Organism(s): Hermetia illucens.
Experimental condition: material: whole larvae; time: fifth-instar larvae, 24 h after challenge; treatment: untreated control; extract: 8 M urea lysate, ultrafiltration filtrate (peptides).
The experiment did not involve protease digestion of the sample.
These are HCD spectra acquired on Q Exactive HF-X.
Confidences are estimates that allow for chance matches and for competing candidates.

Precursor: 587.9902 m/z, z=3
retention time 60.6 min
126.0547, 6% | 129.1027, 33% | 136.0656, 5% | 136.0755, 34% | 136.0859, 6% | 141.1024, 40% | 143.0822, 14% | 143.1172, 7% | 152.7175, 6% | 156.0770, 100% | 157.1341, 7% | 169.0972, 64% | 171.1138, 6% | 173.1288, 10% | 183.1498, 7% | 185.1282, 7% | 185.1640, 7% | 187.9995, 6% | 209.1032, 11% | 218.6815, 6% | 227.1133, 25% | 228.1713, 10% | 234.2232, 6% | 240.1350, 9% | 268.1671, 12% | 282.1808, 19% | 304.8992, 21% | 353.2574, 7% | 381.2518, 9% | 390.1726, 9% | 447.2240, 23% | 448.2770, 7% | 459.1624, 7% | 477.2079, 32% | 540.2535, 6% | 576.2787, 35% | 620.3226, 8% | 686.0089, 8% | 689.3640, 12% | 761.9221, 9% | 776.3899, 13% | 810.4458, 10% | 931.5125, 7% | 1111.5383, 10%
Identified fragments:
imm(Y) 136.0755
b2 143.0822
y1 156.0770
AI-CO internal 157.1341
AI internal 185.1282
y2-H2O 209.1032
y2 227.1133
a3 228.1713
y3 390.1726
y4 477.2079
y5 576.2787
y6 689.3640
y15^2 810.4458
First choice: AAIVKTSFASPIVSYAH
Probability: 90%
Mods: none
Formula: C82H128N20O23
Theoretical neutral mass: 1760.9461 Da
Intensity explained: 44%
Backbone bonds with an ion: 7 of 16
Precursor neutral mass: 1760.949 Da
Stretches of unproven order: I3-P11